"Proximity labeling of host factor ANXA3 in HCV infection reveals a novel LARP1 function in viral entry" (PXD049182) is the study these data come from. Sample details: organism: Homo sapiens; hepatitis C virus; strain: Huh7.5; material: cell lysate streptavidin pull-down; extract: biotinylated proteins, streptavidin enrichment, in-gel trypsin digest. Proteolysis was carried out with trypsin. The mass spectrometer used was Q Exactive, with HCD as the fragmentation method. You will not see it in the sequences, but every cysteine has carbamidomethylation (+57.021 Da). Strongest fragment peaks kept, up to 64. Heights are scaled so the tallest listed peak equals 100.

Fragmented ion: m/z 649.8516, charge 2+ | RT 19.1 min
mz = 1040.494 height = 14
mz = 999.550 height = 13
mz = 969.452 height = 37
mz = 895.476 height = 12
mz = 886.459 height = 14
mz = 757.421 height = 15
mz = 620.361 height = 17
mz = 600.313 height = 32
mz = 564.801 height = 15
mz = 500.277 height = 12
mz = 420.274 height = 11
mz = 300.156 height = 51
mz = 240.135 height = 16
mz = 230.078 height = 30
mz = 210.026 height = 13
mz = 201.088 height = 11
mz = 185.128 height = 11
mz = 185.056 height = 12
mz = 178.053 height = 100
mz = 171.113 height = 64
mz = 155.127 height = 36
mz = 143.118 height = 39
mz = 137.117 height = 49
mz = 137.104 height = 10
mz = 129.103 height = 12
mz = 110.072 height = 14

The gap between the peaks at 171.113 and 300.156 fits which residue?
The step is 129.043; glutamate (E) has residue mass 129.043 and matches it.

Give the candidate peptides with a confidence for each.
VAEIEHAEK[+8.0142]EK[+8.0142]
Posterior probability: 0.99

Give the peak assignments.
155.13 (y1), 420.27 (y3), 620.36 (y5), 757.42 (y6), 886.46 (y7), 999.55 (y8), 500.28 (y8 2+), 564.80 (y9 2+), 600.31 (y10 2+), 171.11 (b2), 300.16 (b3), 137.12 (y1-H2O), 143.12 (a2), 201.09 (internal AE), 110.07 (immonium H)

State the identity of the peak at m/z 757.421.
m/z: 757.421 | Ion: y6 | Description: the last 6 residues (HAEKEK), charge 1+

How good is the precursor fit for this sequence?
With a calculated m/z of 649.8497, the error comes to +2.9 ppm.

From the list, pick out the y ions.
y1, y3, y5, y6, y7, y8, y9 and y10.